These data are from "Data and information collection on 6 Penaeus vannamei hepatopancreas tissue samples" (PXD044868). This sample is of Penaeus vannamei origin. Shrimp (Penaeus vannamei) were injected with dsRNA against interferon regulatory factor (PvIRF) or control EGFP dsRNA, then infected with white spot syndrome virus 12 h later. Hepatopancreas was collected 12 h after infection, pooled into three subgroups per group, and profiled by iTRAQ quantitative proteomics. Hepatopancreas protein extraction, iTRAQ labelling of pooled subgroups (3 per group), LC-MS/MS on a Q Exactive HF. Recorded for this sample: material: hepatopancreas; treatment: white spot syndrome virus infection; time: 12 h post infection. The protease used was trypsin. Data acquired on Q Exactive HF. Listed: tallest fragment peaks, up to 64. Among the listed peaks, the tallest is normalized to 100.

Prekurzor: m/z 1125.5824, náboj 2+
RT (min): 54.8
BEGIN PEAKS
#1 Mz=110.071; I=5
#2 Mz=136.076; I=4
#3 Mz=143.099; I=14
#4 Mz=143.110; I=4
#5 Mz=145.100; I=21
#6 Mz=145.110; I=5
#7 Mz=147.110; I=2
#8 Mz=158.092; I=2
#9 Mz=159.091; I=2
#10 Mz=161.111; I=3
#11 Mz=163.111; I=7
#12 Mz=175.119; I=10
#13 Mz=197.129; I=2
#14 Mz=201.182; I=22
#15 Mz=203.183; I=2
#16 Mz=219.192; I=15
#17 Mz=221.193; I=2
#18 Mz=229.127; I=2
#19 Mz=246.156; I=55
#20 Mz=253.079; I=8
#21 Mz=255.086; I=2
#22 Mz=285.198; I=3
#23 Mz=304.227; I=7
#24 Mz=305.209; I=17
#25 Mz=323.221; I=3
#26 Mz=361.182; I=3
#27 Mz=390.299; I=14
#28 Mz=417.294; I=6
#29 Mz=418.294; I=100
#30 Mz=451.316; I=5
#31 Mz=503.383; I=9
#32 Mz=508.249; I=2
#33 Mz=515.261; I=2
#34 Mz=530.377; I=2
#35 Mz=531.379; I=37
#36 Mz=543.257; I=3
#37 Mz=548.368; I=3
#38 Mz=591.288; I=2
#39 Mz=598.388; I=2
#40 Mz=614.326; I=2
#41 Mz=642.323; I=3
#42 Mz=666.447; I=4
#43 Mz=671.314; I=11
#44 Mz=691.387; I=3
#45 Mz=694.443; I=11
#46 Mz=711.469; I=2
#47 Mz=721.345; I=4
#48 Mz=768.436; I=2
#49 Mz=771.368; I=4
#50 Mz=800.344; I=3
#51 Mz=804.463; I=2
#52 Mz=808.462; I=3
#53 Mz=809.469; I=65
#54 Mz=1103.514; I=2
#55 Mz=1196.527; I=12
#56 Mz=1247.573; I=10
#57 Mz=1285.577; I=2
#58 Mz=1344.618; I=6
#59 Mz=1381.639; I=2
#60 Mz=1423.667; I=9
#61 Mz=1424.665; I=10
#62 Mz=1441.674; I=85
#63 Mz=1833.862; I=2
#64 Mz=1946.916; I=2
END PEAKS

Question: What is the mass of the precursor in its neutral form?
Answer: First m/z − 1.00728, then × 2: 2249.150 Da.

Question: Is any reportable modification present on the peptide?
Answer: Yes, it carries an iTRAQ 8-plex tag on the N-terminus.

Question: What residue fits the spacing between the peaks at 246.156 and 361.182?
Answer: The spacing of 115.026 matches aspartate (D), whose residue mass is 115.027.

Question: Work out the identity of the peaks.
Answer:
175.119,y1 +R
246.156,y2 +A
361.182,y3 +D
508.249,y4 +F
671.314,y5 +Y
1103.514,y9
1247.573,y11 +GS
1344.618,y12 +P
1441.674,y13 +P
721.345,y13^2
418.294,b1 +(itraq8)-L
531.379,b2 +I
694.443,b3 +Y
809.469,b4 +D
158.092,y1-17
229.127,y2-17
543.257,y9-18^2
1423.667,y13-18
390.299,a1
503.383,a2
666.447,a3
136.076,Y immonium
305.209,cleaved tag
1424.665,y13-18 M+1

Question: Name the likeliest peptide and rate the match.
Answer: (itraq8)-LIYDPPGSGFVEYFDAR
Chance of being right: 90%

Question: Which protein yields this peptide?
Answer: RNA-binding protein Rsf1 (C7M84_024533, A0A423U0S6), residues 44 to 60.

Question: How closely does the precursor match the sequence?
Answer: The calculated m/z is 1125.5728, so the error is +8.5 ppm.